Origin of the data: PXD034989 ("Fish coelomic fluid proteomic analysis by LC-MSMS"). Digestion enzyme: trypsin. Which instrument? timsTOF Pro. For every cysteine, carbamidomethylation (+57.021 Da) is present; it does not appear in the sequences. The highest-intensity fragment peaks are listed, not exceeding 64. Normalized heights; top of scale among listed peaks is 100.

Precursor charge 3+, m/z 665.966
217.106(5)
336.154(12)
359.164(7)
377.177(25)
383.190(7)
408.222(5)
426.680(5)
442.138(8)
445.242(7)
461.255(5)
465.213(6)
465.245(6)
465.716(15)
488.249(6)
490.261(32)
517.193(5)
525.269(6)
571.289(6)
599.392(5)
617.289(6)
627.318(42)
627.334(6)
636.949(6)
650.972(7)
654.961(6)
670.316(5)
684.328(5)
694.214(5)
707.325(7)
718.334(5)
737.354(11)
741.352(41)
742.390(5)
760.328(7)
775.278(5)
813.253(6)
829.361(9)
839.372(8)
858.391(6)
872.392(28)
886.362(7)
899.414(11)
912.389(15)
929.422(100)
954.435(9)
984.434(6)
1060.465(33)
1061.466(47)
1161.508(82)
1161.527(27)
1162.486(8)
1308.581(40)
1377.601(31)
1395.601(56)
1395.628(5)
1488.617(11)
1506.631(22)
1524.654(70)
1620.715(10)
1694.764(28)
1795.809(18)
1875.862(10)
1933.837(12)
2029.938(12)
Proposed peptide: AETGLESFTMGMNHLSDR (confident)
PTMs: none; Elemental formula: C82H130N24O30S2; Monoisotopic mass: 1994.8826 Da; Intensity explained: 67%; Bond coverage: 13 of 17; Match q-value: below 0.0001; Observed mass: 1994.876 Da; Residues the ladder does not order: A1-E2, G4-L5, S16-R18
Assigned peaks: 929.422 = y(8)+, 1161.508 = y(10)+, 1524.654 = y(13)+, 1395.601 = y(12)+, 627.318 = y(5)+, 741.352 = y(6)+, 1308.581 = y(11)+, 1060.465 = y(9)+, 490.261 = y(4)+, 1377.601 = y(12)-H2O+, 872.392 = y(7)+, 1694.764 = y(15)+, 377.177 = y(3)+, 1506.631 = b(14)+, 1795.809 = y(16)+, 912.389 = y(8)-NH3+, 336.154 = SFT internal, 1488.617 = b(14)-H2O+, 1620.715 = y(14)-NH3+, 839.372 = y(15)-NH3++, 359.164 = y(3)-H2O+, 465.213 = y(8)++